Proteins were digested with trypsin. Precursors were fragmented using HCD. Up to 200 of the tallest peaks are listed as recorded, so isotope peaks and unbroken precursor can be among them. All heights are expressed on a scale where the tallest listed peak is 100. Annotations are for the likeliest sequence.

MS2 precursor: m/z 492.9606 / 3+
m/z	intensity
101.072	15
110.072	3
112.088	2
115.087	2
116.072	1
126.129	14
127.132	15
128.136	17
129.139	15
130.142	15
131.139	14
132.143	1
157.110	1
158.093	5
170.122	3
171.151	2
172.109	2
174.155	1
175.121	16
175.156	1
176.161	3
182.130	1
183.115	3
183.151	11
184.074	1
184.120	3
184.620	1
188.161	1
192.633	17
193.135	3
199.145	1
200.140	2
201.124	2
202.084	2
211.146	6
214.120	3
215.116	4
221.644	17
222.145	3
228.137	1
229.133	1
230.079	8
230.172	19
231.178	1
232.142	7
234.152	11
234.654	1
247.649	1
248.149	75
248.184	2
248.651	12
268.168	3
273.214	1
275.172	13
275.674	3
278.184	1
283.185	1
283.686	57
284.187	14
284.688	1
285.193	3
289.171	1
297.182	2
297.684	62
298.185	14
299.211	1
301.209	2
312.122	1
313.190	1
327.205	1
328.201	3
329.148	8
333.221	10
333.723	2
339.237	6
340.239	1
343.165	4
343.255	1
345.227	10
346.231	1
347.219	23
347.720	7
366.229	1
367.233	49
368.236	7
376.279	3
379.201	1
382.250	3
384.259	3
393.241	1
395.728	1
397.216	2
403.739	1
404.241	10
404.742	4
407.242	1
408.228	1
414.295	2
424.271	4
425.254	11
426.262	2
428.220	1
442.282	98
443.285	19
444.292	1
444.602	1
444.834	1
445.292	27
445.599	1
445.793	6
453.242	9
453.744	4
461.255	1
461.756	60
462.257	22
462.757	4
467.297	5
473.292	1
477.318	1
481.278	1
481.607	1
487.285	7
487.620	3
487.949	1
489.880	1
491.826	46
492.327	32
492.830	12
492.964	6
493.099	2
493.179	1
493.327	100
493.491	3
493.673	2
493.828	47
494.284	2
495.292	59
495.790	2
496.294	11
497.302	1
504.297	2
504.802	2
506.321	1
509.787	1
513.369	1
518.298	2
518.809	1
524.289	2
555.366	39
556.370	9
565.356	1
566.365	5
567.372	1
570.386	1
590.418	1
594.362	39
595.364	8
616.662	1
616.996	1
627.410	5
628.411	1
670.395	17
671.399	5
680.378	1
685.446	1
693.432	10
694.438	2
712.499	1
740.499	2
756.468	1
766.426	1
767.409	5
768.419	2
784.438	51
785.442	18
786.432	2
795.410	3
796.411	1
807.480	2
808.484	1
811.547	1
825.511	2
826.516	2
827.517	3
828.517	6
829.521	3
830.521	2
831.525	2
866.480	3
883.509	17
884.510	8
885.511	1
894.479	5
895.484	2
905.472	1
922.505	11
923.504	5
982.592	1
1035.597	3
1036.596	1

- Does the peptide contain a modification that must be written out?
  Yes. Modification(s): a TMT 6/10/11-plex tag on the N-terminus.

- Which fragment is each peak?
  175.121 y1 +R | 232.142 y2 +G | 345.227 y3 +L | 442.282 y4 +P | 221.644 y4++ | 555.366 y5 +L | 278.184 y5++ | 670.395 y6 +D | 784.438 y7 +N | 883.509 y8 +V | 367.233 b1 +(tmt)-H | 184.120 b1++ | 495.292 b2 +Q | 248.149 b2++ | 594.362 b3 +V | 297.684 b3++ | 693.432 b4 +V | 347.219 b4++ | 807.480 b5 +N | 404.241 b5++ | 922.505 b6 +D | 461.756 b6++ | 1035.597 b7 +L | 518.298 b7++ | 157.110 y1-H2O | 158.093 y1-NH3 | 215.116 y2-NH3 | 328.201 y3-NH3 | 424.271 y4-H2O | 425.254 y4-NH3 | 766.426 y7-H2O | 767.409 y7-NH3 | 866.480 y8-NH3 | 289.171 b3-NH3++ | 395.728 b5-NH3++ | 905.472 b6-NH3 | 453.242 b6-NH3++ | 509.787 b7-NH3++ | 339.237 a1 | 467.297 a2 | 566.365 a3 | 487.285 precursor-NH3+++ | 171.151 int(VV-CO) | 183.151 int(LP-CO) | 199.145 int(VV) | 200.140 int(QV-CO) | 202.084 int(ND-CO) | 211.146 int(LP) | 214.120 int(VN) | 228.137 int(QV) | 230.079 int(ND) | 268.168 int(PLG) | 313.190 int(VVN) | 327.205 int(QVV) | 329.148 int(VND) | 343.165 int(NDL) | 428.220 int(VVND) | 101.072 imm. Q | 110.072 imm. H | 112.088 imm. R-NH3 | 230.172 whole tag | 126.129 tag reporter | 127.132 tag reporter | 128.136 tag reporter | 129.139 tag reporter | 130.142 tag reporter | 131.139 tag reporter | 132.143 tag reporter iso1 | 184.620 b1++ iso1 | 222.145 y4++ iso1 | 231.178 whole tag iso1 | 248.651 b2++ iso1 | 298.185 b3++ iso1 | 340.239 a1 iso1 | 346.231 y3 iso1 | 347.720 b4++ iso1 | 368.236 b1 iso1 | 404.742 b5++ iso1 | 426.262 y4-NH3 iso1 | 443.285 y4 iso1 | 444.292 y4 iso2 | 453.744 b6-NH3++ iso1 | 462.257 b6++ iso1 | 462.757 b6++ iso2 | 487.620 precursor-NH3+++ iso1 | 496.294 b2 iso1 | 497.302 b2 iso2 | 556.370 y5 iso1 | 567.372 a3 iso1 | 595.364 b3 iso1 | 671.399 y6 iso1 | 694.438 b4 iso1 | 768.419 y7-NH3 iso1 | 785.442 y7 iso1 | 808.484 b5 iso1 | 884.510 y8 iso1 | 885.511 y8 iso2 | 923.504 b6 iso1 | 1036.596 b7 iso1

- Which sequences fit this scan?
  (tmt)-HQVVNDLPLGR, almost certain